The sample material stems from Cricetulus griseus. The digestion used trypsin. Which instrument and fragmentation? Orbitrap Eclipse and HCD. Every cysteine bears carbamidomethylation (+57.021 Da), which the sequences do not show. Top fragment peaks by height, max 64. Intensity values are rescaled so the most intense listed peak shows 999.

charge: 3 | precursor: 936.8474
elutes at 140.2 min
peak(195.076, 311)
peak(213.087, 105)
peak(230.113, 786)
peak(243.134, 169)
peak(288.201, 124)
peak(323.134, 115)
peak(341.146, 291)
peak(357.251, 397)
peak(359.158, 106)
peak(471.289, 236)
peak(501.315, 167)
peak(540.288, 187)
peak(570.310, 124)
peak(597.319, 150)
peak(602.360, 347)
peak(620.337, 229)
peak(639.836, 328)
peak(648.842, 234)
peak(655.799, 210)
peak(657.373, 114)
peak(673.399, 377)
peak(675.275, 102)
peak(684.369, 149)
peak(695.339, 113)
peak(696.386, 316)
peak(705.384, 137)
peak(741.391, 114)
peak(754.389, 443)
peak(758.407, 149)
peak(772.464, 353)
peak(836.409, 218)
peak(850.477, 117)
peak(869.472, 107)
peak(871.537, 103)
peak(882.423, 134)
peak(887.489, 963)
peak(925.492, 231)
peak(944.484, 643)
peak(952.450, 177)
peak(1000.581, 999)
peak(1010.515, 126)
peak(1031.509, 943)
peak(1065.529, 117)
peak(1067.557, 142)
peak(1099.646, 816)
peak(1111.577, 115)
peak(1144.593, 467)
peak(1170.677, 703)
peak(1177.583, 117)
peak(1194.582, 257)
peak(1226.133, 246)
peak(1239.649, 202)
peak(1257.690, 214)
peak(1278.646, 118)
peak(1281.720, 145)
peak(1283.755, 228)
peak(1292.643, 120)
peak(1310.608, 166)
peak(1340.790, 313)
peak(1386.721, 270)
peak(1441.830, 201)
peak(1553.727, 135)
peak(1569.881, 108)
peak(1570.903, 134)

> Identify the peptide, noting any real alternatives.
{"TQPGETVLVTAAAGATGLAVIDVATNVLR": 0.99}

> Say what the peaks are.
213.09  b2-NH3
230.11  b2
288.20  y2
501.32  y4
597.32  internal PGETVL
602.36  y5
673.40  y6
695.34  b7-H2O
772.46  y7
869.47  y8-H2O
887.49  y8
925.49  b9
1000.58  y9
1099.65  y10
1170.68  y11
1239.65  b13
1278.65  b14-H2O
1281.72  y27-NH3++
1283.76  y12
1340.79  y13
1441.83  y14
1569.88  y16
Probable second peptide in the scan: ETQPPETVQNWIELLSGETWNPLK/3 at m/z 937.14, with y4 471.29, y5 657.37, y8 944.48, y9 1031.51, y10 1144.59, y12 1386.72